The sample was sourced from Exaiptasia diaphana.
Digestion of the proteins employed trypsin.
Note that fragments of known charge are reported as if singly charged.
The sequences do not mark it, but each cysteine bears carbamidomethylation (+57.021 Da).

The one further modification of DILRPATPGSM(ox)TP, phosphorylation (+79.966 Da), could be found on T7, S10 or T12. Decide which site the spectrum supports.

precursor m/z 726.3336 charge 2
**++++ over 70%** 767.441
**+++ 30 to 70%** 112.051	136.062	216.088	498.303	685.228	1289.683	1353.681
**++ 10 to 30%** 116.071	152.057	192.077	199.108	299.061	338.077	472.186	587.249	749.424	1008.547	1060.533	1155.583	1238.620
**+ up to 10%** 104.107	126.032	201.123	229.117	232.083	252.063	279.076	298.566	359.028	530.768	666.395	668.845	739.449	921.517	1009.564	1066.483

So it is T12: DILRPATPGSM(ox)T(ph)P. b10 at 1008.547 and b11 at 1155.583: consistent with T12, not with S10. It is T12, and not T7, that fits y6 at 685.228, b7 at 767.441 and b10 at 1008.547.

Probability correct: 99%
Fragment annotation:
* 116.07 = y1
* 199.11 = y2-H3PO4
* 201.12 = a2
* 229.12 = b2
* 279.08 = y2-H2O
* 498.30 = b4
* 587.25 = y6-H3PO4
* 666.40 = b6
* 685.23 = y6
* 739.45 = a7
* 749.42 = b7-H2O
* 767.44 = b7
* 921.52 = b9
* 1008.55 = b10
* 1155.58 = b11
* 1238.62 = b12-H3PO4